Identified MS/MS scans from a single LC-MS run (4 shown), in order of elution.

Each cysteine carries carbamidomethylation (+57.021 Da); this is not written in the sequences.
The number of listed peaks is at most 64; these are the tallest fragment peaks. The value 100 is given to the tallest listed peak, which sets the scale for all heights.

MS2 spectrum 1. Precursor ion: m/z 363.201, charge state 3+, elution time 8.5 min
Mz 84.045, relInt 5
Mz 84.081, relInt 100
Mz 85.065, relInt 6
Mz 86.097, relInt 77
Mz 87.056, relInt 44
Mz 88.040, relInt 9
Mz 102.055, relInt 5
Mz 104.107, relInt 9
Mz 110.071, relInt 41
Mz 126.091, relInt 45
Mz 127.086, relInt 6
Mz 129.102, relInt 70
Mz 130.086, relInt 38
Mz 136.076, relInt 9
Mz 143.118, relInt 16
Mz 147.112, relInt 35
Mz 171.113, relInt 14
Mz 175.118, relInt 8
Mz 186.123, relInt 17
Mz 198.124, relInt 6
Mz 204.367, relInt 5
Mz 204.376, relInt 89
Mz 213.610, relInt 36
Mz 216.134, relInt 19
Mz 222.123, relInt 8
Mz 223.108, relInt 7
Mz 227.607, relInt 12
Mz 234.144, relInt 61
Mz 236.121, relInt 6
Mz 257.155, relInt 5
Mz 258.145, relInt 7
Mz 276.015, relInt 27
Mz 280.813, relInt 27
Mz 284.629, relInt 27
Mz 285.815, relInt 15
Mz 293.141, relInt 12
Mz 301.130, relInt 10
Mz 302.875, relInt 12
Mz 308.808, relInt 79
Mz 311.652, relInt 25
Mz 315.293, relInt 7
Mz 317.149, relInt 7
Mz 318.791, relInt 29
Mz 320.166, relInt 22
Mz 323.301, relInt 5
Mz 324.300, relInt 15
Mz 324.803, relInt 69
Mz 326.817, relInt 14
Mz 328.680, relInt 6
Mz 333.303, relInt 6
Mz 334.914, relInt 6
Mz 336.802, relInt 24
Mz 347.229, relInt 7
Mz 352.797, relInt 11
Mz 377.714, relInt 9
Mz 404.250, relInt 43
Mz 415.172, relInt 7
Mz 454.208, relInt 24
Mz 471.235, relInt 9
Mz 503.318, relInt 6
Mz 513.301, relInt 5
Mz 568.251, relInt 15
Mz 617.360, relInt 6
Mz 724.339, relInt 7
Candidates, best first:
1. [+42.0106]-KYHNVGLSK (good, 95%)
Cleavages seen: 8 of 8; Observed mass: 1086.581 Da
Identified fragments: 84.081 -> imm K-NH3 | 86.097 -> imm L/I | 87.056 -> imm N | 110.071 -> imm H | 129.102 -> y_1-H2O | 130.086 -> y_1-NH3 | 136.076 -> imm Y | 143.118 -> a_1 | 147.112 -> y_1 | 171.113 -> b_1 | 216.134 -> y_2-H2O | 227.607 -> b_3-NH3++ | 234.144 -> y_2 | 236.121 -> b_3++ | 258.145 -> internal GLS | 284.629 -> b_4-NH3++ | 293.141 -> b_4++ | 317.149 -> b_2-NH3 | 347.229 -> y_3 | 377.714 -> y_7++ | 404.250 -> y_4 | 415.172 -> internal YHN | 454.208 -> b_3-NH3 | 471.235 -> b_3 | 503.318 -> y_5 | 568.251 -> b_4-NH3 | 617.360 -> y_6 | 724.339 -> b_6-NH3

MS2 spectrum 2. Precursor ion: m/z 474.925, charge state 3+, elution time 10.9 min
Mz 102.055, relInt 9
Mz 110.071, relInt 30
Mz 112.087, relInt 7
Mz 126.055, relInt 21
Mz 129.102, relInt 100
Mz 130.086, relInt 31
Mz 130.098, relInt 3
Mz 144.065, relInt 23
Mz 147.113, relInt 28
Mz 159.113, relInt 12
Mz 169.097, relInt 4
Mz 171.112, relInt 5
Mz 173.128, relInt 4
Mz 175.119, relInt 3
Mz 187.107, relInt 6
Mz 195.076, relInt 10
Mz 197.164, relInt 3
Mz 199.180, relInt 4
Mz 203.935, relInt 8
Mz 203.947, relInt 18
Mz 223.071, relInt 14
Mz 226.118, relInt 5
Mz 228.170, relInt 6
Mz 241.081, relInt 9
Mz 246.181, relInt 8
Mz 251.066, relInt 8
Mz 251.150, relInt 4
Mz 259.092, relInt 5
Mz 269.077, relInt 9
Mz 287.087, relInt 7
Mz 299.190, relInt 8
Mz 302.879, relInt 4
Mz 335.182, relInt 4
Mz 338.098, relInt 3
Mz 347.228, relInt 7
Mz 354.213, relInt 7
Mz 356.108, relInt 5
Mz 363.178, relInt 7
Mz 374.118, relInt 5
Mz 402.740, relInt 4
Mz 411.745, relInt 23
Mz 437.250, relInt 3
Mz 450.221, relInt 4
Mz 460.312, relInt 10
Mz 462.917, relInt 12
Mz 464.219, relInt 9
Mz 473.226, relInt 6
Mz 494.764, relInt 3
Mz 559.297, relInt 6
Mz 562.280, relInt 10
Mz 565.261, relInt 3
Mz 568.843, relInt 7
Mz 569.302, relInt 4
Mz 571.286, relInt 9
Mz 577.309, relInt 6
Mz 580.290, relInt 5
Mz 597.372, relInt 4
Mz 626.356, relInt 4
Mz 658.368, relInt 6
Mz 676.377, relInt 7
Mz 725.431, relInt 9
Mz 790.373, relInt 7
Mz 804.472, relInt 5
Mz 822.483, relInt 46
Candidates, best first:
1. [+42.0106]-EDSVKPGAHLTVK (firm, 99%)
Cleavages seen: 10 of 12; Observed mass: 1421.753 Da
Identified fragments: 102.055 -> imm E | 110.071 -> imm H | 129.102 -> y_1-H2O | 130.086 -> y_1-NH3 | 144.065 -> a_1 | 147.113 -> y_1 | 159.113 -> internal SV-CO | 169.097 -> internal SV-H2O | 187.107 -> internal SV | 226.118 -> internal PGA | 228.170 -> y_2-H2O | 246.181 -> y_2 | 251.150 -> internal HL | 259.092 -> a_2 | 269.077 -> b_2-H2O | 287.087 -> b_2 | 299.190 -> y_5++ | 347.228 -> y_3 | 354.213 -> y_7-H2O++ | 356.108 -> b_3-H2O | 363.178 -> internal PGAH | 374.118 -> b_3 | 402.740 -> y_8-H2O++ | 411.745 -> y_8++ | 460.312 -> y_4 | 473.226 -> b_9-H2O++ | 568.843 -> y_11++ | 577.309 -> internal PGAHLT | 580.290 -> b_11-H2O++ | 597.372 -> y_5 | 626.356 -> y_12++ | 725.431 -> y_7 | 804.472 -> y_8-H2O | 822.483 -> y_8

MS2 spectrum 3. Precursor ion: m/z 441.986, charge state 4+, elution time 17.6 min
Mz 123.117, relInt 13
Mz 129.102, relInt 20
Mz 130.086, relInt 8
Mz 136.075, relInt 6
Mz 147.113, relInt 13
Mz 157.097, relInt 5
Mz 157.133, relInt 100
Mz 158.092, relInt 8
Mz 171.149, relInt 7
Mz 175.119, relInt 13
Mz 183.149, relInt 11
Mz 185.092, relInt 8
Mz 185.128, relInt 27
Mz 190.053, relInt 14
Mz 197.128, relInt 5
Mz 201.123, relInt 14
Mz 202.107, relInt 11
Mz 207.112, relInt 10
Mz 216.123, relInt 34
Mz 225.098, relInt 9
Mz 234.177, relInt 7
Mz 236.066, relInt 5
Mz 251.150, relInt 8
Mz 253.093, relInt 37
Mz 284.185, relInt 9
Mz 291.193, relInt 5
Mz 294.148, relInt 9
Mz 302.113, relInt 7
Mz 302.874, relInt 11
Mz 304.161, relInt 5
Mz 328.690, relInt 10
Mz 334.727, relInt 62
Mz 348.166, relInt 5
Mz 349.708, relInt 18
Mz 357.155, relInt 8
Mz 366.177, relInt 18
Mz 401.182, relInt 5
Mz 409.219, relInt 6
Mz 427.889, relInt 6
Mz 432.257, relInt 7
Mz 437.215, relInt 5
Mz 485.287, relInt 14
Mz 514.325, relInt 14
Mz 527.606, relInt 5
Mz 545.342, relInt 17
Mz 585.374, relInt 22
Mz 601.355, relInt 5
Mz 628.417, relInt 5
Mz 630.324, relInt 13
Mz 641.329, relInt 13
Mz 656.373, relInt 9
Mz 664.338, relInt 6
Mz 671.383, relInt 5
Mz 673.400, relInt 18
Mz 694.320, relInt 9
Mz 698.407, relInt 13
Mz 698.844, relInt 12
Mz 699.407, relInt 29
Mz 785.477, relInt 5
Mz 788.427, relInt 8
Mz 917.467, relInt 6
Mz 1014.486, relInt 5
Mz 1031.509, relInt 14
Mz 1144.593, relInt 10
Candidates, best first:
1. ALAIDHLNEDQLREK (firm, 99%)
Cleavages seen: 11 of 14; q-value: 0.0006; Observed mass: 1763.915 Da
Identified fragments: 129.102 -> y_1-H2O | 130.086 -> y_1-NH3 | 147.113 -> y_1 | 157.133 -> a_2 | 185.128 -> b_2 | 328.690 -> y_5-NH3++ | 366.177 -> internal IDH | 427.889 -> y_10+++ | 432.257 -> y_3 | 437.215 -> internal AIDH | 527.606 -> y_13+++ | 545.342 -> y_4 | 641.329 -> y_10++ | 656.373 -> y_5-NH3 | 673.400 -> y_5 | 698.844 -> y_11++ | 788.427 -> y_6 | 917.467 -> y_7 | 1014.486 -> y_8-NH3 | 1031.509 -> y_8 | 1144.593 -> y_9

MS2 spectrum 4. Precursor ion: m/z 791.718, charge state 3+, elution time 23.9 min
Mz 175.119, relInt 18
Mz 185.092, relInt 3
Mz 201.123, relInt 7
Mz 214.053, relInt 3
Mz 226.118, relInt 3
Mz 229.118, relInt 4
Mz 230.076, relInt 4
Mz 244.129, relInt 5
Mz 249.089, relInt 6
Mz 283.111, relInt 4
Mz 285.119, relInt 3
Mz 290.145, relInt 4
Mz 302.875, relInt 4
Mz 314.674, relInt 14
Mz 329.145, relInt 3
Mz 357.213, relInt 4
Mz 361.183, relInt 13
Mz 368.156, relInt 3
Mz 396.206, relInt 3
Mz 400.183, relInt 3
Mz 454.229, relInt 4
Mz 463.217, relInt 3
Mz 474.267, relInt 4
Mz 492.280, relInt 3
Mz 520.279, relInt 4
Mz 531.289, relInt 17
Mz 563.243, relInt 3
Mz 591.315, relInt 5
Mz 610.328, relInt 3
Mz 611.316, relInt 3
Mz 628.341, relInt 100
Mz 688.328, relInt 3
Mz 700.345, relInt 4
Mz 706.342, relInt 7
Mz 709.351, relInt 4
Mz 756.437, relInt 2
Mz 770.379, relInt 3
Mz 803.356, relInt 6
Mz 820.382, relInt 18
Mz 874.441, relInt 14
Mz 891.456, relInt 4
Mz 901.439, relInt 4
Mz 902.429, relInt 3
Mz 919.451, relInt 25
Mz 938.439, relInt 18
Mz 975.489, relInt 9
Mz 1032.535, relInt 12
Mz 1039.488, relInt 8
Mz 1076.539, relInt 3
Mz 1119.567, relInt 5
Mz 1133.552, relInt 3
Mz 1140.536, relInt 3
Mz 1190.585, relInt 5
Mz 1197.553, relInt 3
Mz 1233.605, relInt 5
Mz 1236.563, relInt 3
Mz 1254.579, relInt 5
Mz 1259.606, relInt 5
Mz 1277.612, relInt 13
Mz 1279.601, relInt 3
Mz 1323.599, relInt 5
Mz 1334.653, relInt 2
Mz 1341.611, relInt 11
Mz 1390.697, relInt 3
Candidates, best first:
1. [+42.0106]-KDLYANTALSGGTTM[+15.9949]YPGIADR (good, 95%)
Cleavages seen: 14 of 21; Observed mass: 2372.132 Da
Identified fragments: 175.119 -> y_1 | 201.123 -> internal LS | 229.118 -> internal DL | 249.089 -> internal TM[+15.9949] | 290.145 -> y_2 | 314.674 -> y_6++ | 361.183 -> y_3 | 396.206 -> y_7++ | 454.229 -> internal PGIAD | 463.217 -> internal DLYA | 474.267 -> y_4 | 531.289 -> y_5 | 610.328 -> y_6-H2O | 611.316 -> y_6-NH3 | 628.341 -> y_6 | 709.351 -> b_14-H2O++ | 874.441 -> y_8-CH4SO | 891.456 -> a_8 | 901.439 -> b_8-H2O | 902.429 -> b_8-NH3 | 919.451 -> b_8 | 938.439 -> y_8 | 975.489 -> y_9-CH4SO | 1032.535 -> b_9 | 1039.488 -> y_9 | 1076.539 -> y_10-CH4SO | 1119.567 -> b_10 | 1133.552 -> y_11-CH4SO | 1140.536 -> y_10 | 1190.585 -> y_12-CH4SO | 1197.553 -> y_11 | 1233.605 -> b_12 | 1236.563 -> y_12-H2O | 1254.579 -> y_12 | 1277.612 -> y_13-CH4SO | 1323.599 -> y_13-H2O | 1334.653 -> b_13 | 1341.611 -> y_13 | 1390.697 -> y_14-CH4SO

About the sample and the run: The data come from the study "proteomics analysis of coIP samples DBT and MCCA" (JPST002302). Organism(s): Mus musculus. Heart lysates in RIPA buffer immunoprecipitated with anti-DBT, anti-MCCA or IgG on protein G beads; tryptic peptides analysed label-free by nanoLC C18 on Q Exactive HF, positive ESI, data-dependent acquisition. Sample conditions: treatment: IgG control pull-down. Digest: trypsin. Fragmented using HCD.